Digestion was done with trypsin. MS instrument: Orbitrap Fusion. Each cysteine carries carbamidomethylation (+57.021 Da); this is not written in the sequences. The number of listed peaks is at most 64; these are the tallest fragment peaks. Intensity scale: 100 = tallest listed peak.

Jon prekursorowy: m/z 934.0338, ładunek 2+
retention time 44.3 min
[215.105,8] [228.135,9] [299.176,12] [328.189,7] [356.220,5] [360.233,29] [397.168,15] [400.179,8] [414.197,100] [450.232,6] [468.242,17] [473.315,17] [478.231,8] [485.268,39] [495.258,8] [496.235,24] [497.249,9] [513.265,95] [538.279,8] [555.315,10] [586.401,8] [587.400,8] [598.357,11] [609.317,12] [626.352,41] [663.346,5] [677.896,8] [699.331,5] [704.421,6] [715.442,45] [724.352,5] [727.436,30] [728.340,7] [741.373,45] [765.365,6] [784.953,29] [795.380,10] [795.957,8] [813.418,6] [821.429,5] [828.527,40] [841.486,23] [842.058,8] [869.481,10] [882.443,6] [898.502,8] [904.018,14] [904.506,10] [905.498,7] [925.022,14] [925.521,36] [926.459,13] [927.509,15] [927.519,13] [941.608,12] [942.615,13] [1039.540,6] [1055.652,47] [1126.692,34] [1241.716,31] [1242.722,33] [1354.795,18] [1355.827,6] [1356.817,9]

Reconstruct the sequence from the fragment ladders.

Neutral mass 1866.053 Da (precursor m/z 934.0338, 2+).

The y series goes from the C-terminus, and its starting value is water plus a proton (19.018):
y(n) 360.233: +341.215 = a stretch of undetermined residues
y(n) 473.315: +113.082 = L/I
y(n) 586.401: +113.086 = L/I
y(n) 715.442: +129.041 = E
y(n) 828.527: +113.085 = L/I
y(n) 941.608: +113.081 = L/I
y(n) 1055.652: +114.044 = N
y(n) 1126.692: +71.040 = A
y(n) 1241.716: +115.024 = D
y(n) 1354.795: +113.079 = L/I
From: last y ion; to: whole peptide (MH+); difference: 512.27 = a stretch of undetermined residues

b series, read from the N-terminus, beginning at a proton (1.007):
b(n) 299.176: +298.169 = a stretch of undetermined residues
b(n) 414.197: +115.021 = D
b(n) 513.265: +99.068 = V
b(n) 626.352: +113.087 = L/I
b(n) 741.373: +115.021 = D
b(n) 926.459: +185.086 = a gap that may be A + N, or G + Q (this step gives no order)
b(n) 1039.540: +113.081 = L/I

These steps get as far as <298.169>DVLDANLLELL<341.215>, leaving the gaps open. Mass does not tell L from I, so L stands for either.

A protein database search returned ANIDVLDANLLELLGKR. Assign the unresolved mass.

Gap 298.169 -> ANI (298.164)
Gap 341.215 -> GKR (341.218)
Total: 1866.057 Da calculated, 1866.053 Da from the precursor.

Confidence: 99%
Peak assignments:
414.20  b4
513.27  b5
1055.65  y9
741.37  b7
715.44  y6
626.35  b6
828.53  y7
485.27  a5
925.52  prec-NH3^2
1126.69  y10
1242.72  y11 iso1
1241.72  y11
727.44  y13^2
784.95  y14^2
360.23  y3
496.24  b5-NH3
841.49  y15^2
1354.80  y12
473.32  y4
397.17  b4-NH3
925.02  prec-H2O^2
926.46  b9
942.62  y8 iso1
299.18  b3
609.32  b6-NH3
941.61  y8
598.36  a6
795.38  b8-NH3
228.14  int. NI
677.90  y12^2
586.40  y5
898.50  y16^2
495.26  b5-H2O
1039.54  b10
724.35  b7-NH3